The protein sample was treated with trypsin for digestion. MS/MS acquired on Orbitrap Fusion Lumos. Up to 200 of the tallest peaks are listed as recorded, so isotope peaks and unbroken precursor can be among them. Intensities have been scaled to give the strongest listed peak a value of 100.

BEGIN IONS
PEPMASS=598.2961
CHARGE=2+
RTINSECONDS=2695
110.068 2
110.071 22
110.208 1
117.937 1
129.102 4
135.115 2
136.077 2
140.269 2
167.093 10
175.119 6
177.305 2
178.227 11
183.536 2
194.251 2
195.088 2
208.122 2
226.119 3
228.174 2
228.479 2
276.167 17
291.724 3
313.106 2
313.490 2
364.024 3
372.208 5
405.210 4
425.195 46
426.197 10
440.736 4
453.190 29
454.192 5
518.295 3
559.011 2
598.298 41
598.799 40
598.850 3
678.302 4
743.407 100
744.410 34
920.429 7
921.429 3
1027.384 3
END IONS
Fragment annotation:
ion	m/z
Imm-H	110.071
GH-CO internal	167.093
y1	175.119
GH internal	195.088
PQ internal	226.119
y2	276.167
y6(2+)	372.208
y3	405.210
a4	425.195
a4 M+1	426.197
y7(2+)	440.736
b4	453.190
b4 M+1	454.192
y4	518.295
precursor(2+)	598.298
precursor(2+) M+1	598.799
b6	678.302
y6	743.407
y6 M+1	744.410
b8	920.429
b8 M+1	921.429
Peptide: (pyro)-QFGHPQIETR (very high)
Elemental formula: C53H78N16O16
Calculated monoisotopic mass: 1194.5782 Da
Bond coverage: 6 of 9
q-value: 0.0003